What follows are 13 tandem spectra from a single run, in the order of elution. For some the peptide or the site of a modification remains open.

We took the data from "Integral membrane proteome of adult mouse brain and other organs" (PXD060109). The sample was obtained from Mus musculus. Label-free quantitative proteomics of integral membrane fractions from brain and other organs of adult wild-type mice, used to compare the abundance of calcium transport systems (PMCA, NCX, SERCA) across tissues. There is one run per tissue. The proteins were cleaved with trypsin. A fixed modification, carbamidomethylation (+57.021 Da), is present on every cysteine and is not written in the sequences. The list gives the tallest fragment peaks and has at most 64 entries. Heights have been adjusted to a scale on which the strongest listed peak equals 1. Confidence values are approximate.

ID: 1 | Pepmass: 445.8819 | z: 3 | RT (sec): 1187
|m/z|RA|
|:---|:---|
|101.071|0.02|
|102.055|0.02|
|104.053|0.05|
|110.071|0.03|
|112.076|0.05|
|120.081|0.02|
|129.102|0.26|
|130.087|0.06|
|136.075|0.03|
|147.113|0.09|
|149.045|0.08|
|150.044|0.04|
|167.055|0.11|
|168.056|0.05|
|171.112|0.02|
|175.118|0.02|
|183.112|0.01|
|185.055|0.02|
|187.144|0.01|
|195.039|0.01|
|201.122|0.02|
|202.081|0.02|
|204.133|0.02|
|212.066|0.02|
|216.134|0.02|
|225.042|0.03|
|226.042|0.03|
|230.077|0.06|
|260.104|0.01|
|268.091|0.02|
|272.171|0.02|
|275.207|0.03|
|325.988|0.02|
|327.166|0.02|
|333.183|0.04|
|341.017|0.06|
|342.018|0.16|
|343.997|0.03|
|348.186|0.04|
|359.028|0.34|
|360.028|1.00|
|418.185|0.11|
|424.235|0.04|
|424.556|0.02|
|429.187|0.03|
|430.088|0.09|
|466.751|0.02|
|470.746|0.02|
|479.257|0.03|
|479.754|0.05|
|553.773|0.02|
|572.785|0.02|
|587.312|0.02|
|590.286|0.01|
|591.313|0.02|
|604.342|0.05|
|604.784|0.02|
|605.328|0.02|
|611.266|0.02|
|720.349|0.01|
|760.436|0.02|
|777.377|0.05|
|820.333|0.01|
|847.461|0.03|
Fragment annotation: nothing assigned
Peptide matches: none found

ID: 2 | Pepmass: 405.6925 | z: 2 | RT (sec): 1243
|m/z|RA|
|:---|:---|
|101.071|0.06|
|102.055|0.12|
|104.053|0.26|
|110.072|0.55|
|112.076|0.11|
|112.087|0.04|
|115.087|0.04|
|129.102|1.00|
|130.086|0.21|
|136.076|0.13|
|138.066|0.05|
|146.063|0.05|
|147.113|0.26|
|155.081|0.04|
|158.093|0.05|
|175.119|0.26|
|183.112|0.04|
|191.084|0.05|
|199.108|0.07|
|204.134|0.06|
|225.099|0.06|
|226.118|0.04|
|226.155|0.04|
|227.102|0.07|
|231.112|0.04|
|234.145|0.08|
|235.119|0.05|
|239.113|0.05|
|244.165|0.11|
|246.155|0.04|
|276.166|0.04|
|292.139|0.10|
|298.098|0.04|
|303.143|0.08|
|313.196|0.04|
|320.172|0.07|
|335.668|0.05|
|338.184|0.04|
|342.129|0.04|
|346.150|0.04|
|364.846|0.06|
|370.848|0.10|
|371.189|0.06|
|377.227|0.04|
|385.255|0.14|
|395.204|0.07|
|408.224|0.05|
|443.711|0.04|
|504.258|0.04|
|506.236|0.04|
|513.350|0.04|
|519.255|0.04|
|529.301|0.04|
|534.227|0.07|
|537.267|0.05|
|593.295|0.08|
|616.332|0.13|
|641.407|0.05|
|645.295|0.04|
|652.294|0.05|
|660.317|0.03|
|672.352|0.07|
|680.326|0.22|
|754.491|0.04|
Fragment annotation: nothing assigned
Peptide matches: unknown

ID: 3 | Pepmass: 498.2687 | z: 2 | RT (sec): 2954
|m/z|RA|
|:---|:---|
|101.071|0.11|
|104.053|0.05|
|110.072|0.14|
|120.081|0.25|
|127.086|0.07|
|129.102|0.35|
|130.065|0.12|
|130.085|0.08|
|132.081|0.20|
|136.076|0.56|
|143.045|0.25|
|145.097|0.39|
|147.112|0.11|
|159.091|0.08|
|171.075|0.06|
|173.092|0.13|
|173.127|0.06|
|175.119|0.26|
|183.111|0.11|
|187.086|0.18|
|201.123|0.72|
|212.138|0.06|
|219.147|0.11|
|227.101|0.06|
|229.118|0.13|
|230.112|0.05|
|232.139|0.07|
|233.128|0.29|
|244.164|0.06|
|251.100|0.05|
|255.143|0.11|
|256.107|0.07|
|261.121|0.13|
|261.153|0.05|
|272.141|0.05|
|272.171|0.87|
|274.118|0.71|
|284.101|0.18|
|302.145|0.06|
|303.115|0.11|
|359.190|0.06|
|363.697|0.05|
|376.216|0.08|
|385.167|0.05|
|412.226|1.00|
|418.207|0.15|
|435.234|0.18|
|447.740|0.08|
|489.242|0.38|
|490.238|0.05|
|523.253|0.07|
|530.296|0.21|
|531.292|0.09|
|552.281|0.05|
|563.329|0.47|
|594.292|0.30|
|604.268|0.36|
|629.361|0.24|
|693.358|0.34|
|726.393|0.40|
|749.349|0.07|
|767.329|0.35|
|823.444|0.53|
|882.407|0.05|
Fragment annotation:
- 101.071: Imm-Q
- 136.076: Imm-Y
- 175.119: y1
- 230.112: b2
- 447.740: y7^2+
- 530.296: b5
- 693.358: b6
Peptide matches:
* TQKTAYQR [low, 40%]

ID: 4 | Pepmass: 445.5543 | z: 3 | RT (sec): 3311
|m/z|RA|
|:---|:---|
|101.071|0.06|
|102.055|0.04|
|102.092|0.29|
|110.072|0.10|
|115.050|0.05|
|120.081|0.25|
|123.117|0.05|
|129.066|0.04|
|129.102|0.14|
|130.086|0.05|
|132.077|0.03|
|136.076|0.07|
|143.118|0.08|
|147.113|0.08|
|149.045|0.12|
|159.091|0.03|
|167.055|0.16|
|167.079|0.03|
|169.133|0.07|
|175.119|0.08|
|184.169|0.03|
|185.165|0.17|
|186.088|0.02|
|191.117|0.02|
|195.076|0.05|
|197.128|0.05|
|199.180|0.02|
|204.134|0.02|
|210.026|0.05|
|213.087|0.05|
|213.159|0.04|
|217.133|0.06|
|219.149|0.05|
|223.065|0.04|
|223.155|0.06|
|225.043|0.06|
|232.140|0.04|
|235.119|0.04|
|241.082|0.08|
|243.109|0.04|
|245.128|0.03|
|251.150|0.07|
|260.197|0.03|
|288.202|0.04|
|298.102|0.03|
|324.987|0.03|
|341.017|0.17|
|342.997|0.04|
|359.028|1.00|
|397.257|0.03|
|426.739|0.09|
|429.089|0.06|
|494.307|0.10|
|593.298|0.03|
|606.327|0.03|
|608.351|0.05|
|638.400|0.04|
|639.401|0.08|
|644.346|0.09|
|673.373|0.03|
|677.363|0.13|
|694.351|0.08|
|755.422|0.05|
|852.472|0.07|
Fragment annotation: nothing assigned
Peptide matches: none found

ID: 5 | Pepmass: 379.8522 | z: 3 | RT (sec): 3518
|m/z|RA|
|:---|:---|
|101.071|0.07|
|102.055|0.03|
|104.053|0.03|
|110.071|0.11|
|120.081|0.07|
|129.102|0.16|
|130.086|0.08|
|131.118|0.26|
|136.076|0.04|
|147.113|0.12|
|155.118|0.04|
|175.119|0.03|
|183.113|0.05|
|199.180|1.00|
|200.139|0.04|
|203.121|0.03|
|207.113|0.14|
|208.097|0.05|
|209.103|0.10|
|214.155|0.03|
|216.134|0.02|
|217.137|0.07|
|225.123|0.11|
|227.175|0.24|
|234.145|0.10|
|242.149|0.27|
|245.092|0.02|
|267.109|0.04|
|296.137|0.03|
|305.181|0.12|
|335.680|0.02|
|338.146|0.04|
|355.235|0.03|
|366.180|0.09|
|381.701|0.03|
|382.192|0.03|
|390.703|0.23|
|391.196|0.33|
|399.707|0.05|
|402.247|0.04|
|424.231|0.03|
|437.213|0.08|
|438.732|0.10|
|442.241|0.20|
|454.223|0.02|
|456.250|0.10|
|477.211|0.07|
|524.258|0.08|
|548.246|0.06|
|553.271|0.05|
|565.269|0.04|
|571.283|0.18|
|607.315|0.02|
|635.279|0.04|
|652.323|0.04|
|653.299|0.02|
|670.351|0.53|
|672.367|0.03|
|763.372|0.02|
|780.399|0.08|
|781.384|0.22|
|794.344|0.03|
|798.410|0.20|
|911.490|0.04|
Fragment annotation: nothing assigned
Peptide matches: unknown

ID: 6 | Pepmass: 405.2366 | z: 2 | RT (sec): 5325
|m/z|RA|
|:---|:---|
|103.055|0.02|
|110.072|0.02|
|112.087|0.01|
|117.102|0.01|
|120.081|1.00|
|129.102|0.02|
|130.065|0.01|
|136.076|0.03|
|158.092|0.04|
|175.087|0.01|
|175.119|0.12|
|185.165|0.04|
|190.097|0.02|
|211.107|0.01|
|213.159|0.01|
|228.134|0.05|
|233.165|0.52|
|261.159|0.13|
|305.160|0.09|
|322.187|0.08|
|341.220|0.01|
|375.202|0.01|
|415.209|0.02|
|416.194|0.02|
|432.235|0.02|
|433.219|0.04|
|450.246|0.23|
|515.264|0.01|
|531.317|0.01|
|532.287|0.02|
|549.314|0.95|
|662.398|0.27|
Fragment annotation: nothing assigned
Peptide matches: unidentified

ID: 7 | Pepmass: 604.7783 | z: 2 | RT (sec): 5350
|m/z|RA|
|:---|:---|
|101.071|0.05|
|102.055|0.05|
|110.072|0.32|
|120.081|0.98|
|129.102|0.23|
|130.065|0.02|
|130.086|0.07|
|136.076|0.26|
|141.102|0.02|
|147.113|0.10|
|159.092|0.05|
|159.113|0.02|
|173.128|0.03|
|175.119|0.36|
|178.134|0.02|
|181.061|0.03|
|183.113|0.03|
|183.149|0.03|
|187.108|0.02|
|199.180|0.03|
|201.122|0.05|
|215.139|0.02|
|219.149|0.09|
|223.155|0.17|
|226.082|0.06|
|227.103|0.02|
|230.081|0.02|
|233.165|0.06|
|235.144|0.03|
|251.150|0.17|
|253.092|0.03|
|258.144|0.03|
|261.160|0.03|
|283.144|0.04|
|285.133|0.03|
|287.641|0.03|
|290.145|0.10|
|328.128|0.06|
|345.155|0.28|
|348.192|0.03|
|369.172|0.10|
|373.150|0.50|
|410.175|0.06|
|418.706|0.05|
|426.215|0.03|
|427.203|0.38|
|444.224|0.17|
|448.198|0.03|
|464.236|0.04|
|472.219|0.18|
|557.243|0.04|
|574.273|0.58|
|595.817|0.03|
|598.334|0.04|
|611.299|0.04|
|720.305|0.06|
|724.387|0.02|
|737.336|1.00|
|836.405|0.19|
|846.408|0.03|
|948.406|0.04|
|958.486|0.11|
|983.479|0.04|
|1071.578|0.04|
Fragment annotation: nothing assigned
Peptide matches: no confident match

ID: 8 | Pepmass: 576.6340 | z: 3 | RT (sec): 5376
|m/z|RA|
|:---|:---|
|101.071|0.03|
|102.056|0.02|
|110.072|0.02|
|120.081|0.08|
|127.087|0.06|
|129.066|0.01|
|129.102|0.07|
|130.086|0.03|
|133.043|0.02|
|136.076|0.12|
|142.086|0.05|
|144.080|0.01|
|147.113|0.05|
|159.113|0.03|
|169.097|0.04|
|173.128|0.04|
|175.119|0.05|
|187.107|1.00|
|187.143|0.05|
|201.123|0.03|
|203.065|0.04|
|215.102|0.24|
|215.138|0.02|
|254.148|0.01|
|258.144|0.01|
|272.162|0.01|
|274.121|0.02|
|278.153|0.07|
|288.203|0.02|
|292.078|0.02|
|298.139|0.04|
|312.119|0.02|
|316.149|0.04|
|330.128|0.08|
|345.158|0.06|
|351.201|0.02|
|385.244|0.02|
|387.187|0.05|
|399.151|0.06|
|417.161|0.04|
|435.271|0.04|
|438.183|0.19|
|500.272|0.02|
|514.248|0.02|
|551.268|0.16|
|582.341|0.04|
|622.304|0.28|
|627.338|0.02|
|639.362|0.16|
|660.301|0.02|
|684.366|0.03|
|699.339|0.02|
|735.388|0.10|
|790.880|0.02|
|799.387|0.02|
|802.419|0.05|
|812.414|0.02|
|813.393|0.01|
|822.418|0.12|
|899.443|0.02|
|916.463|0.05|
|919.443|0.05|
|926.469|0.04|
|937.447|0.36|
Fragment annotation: nothing assigned
Peptide matches: unidentified
Several fragments fit a peptide of similar m/z: DVDSLALCMK, 2+, precursor 576.28. Ions: y1 147.113, b2 215.102, y2 278.153, b3 330.128, b4 417.161, y3 438.183, y4 551.268, y5 622.304, y6 735.388, y7 822.418, y8 937.447

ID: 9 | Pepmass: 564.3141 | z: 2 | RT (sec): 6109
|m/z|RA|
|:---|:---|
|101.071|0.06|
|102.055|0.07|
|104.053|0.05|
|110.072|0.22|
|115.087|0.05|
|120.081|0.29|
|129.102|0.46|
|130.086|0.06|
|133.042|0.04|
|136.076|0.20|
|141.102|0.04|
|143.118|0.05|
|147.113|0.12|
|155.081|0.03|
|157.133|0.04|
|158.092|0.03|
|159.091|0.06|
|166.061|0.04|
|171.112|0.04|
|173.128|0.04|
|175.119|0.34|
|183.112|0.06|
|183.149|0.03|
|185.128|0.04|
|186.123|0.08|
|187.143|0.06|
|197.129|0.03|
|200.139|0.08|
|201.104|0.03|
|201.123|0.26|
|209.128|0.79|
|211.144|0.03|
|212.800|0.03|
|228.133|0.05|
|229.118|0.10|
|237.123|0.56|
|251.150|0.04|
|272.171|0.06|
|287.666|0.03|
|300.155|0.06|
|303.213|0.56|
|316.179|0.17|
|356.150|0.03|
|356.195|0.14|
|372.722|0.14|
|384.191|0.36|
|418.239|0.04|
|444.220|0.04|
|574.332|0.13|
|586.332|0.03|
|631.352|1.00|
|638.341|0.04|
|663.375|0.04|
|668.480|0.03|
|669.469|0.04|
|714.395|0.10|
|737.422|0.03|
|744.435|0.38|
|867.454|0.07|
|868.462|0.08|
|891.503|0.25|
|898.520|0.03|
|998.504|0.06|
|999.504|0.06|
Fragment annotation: nothing assigned
Peptide matches: unknown

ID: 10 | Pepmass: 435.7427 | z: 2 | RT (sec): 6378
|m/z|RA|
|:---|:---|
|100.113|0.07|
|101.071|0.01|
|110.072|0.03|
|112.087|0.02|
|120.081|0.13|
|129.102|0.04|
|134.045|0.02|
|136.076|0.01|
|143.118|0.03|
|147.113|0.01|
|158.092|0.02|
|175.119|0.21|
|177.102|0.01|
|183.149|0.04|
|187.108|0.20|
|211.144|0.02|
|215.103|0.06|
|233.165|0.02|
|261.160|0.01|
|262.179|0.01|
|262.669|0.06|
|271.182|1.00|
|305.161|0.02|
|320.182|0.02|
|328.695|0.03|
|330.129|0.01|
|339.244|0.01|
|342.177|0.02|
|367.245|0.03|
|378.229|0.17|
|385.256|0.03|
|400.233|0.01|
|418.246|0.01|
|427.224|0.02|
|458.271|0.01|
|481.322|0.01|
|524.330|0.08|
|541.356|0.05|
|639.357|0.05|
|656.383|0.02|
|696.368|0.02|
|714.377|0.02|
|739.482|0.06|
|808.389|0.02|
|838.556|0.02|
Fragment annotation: nothing assigned
Peptide matches: no reliable match

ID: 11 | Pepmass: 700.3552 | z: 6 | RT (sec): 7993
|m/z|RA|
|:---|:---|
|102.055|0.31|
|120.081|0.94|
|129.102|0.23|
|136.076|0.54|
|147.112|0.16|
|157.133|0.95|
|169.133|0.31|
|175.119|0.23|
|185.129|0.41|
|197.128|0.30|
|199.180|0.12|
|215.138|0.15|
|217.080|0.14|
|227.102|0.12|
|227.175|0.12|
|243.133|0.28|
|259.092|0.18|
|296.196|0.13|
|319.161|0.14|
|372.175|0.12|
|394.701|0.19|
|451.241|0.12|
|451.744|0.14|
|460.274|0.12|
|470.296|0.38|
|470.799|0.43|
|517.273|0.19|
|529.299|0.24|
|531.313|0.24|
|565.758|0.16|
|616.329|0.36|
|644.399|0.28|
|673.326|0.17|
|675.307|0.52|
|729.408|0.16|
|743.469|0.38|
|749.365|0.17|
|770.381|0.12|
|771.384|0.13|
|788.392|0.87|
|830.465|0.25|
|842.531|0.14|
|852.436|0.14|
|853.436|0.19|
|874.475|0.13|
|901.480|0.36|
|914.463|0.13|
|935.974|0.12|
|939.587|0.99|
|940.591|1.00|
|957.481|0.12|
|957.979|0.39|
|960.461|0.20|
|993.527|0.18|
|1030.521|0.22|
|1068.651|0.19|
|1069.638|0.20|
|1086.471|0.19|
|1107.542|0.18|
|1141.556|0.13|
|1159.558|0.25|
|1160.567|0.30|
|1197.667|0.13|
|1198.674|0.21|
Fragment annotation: nothing assigned
Peptide matches: unknown
Several fragments fit a peptide of similar m/z: HPDEPVLLEEPVVLALAEK, 3+, precursor 700.05. Ions: y1 147.112, y4 460.274, y5 531.313, y6 644.399, b6 675.307, y7 743.469, b7 788.392, y8 842.531, b8 901.480, y9 939.587, b9 1030.521, b10 1159.558, y11 1197.667

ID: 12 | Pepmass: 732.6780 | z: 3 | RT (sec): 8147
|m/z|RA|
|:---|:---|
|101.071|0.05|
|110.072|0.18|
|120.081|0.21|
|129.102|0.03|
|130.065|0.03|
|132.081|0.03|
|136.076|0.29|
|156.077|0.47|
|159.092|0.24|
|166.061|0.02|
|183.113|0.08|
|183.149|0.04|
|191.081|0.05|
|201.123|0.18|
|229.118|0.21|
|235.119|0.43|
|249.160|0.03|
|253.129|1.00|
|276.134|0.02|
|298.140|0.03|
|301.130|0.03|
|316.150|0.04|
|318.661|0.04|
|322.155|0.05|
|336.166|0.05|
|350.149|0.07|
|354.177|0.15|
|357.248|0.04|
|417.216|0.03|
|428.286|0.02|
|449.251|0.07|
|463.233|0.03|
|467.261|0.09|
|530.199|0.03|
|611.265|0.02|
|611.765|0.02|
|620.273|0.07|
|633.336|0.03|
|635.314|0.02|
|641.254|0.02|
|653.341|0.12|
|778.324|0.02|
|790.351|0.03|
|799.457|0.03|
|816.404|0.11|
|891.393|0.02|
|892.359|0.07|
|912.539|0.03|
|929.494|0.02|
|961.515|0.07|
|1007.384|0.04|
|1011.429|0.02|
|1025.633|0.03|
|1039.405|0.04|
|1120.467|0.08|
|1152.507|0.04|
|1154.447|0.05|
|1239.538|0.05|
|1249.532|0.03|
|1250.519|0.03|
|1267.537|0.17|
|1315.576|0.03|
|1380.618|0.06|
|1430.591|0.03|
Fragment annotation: nothing assigned
Peptide matches: not identified

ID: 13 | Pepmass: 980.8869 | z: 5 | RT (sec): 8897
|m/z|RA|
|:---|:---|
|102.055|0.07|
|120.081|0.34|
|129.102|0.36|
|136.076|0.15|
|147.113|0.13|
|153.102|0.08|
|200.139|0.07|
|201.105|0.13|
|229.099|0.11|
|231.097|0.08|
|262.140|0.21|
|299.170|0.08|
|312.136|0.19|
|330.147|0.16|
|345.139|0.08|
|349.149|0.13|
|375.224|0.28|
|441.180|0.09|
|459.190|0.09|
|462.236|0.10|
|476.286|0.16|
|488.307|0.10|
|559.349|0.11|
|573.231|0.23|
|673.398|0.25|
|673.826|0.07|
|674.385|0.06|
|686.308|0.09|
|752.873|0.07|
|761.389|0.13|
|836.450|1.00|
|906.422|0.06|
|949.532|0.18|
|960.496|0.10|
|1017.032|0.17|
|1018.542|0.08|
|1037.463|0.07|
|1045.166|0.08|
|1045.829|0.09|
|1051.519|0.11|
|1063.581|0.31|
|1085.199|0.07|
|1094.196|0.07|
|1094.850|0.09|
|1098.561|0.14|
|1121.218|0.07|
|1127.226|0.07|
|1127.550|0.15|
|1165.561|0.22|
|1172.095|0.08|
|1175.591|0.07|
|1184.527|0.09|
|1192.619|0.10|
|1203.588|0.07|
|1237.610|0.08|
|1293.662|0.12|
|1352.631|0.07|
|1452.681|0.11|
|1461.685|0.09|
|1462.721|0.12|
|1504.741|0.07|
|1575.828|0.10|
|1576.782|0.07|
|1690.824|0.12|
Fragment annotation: nothing assigned
Peptide matches: unknown